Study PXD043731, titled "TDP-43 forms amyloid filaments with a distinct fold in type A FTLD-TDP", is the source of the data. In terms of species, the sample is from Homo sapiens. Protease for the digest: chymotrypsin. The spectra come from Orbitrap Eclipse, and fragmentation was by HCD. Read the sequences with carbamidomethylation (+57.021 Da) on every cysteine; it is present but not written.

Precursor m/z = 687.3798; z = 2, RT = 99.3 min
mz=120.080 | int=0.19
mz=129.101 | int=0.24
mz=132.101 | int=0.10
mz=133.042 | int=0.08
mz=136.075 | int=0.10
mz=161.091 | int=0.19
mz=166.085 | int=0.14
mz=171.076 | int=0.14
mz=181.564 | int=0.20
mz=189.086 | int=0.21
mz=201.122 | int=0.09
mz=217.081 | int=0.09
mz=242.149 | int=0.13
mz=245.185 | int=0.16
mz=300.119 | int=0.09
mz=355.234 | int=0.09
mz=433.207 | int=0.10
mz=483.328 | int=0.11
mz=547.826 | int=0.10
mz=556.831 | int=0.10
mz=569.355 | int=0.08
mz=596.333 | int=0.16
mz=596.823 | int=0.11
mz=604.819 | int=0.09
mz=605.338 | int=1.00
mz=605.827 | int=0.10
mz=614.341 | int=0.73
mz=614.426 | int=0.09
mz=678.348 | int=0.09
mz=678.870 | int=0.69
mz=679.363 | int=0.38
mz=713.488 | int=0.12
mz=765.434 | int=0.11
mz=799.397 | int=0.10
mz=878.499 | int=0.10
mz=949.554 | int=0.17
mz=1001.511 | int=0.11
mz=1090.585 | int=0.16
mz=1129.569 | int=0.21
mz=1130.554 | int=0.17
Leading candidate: TSEDDLVKLQIL, 0.99
Chemical formula: C60H104N14O22
Mass error: +0.1 ppm
Bond coverage: 6 of 11
Protein: AP-3 complex subunit beta-1 (AP3B1, O00203)
Residues: 526-537
Observed mass: 1372.745 Da
Fragment annotation:
132.10 y1
161.09 a2
171.08 b2-H2O
189.09 b2
245.19 y2
300.12 b3-H2O
355.23 y3-H2O
483.33 int KLQI
614.43 y5
678.87 parent-NH3²⁺
713.49 y6
1001.51 b9
1129.57 b10